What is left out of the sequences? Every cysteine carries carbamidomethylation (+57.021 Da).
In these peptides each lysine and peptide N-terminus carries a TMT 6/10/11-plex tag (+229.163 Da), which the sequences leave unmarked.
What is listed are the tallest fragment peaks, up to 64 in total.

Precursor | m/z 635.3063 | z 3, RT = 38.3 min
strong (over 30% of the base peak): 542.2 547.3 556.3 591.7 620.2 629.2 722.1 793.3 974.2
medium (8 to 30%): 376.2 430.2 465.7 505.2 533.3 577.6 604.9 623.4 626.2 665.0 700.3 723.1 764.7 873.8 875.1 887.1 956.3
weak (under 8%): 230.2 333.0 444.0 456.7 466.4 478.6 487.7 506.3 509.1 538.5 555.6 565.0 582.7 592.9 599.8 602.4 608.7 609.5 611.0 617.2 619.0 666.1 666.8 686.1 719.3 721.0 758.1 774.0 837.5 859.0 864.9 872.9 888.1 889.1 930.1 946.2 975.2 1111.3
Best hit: T(-h2o)CVADESHAGCEK
Conf.: leaning
Close rivals: TCVAD(-h2o)ESHAGCEK (doubtful); TCVADE(-h2o)SHAGCEK (doubtful)
Too few site-determining ions to place the modification firmly.
Neutral mass: 1902.897 Da
Peak annotations for the first candidate:
  376.2 y1
  444.0 b6++
  465.7 y6++
  487.7 b7++
  505.2 y2
  506.3 y2 iso1
  509.1 y7++
  547.3 b8-H2O++
  556.3 b8++
  591.7 b9++
  620.2 b10++
  629.2 parent-H2O+++
  665.0 y3
  666.1 y3 iso1
  666.8 y10++
  700.3 b11++
  722.1 y4
  723.1 y4 iso1
  758.1 b5
  764.7 b12++
  793.3 y5
  887.1 b6
  888.1 b6 iso1
  930.1 y6
  956.3 b7-H2O
  974.2 b7
  975.2 b7 iso1
  1111.3 b8

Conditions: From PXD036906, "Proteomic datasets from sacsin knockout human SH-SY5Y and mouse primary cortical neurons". Sample source (organism): Mus musculus. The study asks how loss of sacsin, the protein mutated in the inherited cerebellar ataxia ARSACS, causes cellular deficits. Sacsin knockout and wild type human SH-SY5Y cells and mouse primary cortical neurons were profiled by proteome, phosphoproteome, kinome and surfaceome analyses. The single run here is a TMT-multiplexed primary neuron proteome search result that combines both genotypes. The digestion used trypsin. The spectra were recorded with CID fragmentation. Fragment masses are of low resolution, good to about 0.5 m/z.